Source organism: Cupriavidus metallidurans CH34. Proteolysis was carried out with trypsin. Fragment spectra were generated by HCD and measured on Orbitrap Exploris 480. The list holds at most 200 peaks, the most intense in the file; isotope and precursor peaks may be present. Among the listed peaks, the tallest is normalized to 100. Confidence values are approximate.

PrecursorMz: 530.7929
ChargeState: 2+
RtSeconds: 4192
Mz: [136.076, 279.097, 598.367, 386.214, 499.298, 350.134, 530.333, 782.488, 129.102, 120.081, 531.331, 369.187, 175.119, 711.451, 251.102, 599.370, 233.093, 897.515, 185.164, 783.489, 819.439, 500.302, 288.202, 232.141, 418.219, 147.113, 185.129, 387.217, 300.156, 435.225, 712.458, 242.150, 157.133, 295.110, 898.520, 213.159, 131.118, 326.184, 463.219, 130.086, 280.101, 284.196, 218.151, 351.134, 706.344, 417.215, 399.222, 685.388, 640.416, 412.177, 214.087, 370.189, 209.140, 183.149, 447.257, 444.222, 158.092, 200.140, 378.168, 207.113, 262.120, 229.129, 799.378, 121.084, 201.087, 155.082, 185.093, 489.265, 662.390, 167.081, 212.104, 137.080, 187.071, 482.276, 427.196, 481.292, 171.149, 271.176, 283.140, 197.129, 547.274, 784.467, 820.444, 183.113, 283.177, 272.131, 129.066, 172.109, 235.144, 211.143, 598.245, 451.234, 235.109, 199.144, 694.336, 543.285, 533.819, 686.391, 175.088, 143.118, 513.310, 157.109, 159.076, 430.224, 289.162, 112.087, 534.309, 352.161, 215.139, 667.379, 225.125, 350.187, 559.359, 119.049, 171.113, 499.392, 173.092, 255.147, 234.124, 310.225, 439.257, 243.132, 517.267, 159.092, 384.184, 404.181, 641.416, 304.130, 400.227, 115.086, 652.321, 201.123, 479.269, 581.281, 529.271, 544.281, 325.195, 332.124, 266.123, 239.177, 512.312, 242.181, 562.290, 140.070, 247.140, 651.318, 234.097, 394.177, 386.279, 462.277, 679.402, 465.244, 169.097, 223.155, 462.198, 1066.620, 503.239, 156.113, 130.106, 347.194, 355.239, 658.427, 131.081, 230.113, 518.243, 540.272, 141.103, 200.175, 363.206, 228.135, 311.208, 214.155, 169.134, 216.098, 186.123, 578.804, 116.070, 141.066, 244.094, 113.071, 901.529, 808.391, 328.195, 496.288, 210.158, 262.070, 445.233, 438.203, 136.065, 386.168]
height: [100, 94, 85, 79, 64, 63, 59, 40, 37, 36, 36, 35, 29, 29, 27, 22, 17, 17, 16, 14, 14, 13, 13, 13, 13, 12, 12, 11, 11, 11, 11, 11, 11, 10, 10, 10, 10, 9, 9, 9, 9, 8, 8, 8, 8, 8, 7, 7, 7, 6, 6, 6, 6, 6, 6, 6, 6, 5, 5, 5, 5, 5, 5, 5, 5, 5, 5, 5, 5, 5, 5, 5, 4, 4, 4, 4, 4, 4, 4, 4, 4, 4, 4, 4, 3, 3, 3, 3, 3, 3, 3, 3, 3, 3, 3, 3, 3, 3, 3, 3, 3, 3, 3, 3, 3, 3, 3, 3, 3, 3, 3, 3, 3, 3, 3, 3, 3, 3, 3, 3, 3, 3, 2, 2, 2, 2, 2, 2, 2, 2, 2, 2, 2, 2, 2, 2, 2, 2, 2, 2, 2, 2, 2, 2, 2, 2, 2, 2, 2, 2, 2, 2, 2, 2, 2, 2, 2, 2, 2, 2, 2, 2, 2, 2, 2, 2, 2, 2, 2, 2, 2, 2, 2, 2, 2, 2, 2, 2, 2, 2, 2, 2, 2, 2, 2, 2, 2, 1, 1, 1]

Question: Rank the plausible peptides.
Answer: YDALVIPGGR
Confidence in the match: very high
Also possible: none found

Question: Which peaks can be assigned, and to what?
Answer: immonium R-NH3 (112.087); immonium Y (136.076); immonium Y iso1 (137.080); int(PG) (155.082); y1-H2O (157.109); int(AL-CO) (157.133); y1-NH3 (158.092); int(DA-CO) (159.076); y1 (175.119); int(IP-CO) (183.149); int(AL) (185.129); int(LV-CO) (185.164); int(DA) (187.071); int(IP) (211.143); int(PGG) (212.104); int(LV) (213.159); y2 (232.141); a2 (251.102); b2 (279.097); b2 iso1 (280.101); int(ALV) (284.196); y3 (289.162); int(DAL) (300.156); b3-H2O (332.124); b3 (350.134); b3 iso1 (351.134); y4-NH3 (369.187); y4-NH3 iso1 (370.189); y4 (386.214); y4 iso1 (387.217); int(DALV) (399.222); int(DALV) iso1 (400.227); a4 (435.225); b4 (463.219); y5-NH3 (482.276); y5 (499.298); y5 iso1 (500.302); b5-H2O (544.281); b5 (562.290); y6 (598.367); y6 iso1 (599.370); y7 (711.451); y7 iso1 (712.458); y8 (782.488); y8 iso1 (783.489); y9 (897.515); y9 iso1 (898.520)
Likely co-fragmented peptide: KAYVSLKPGQEINFEAEAK/4 at m/z 531.29, with y1 (147.113); b2 (200.140); y2 (218.151); y3 (347.194); y5 (547.274); b6 (662.390); y6 (694.336)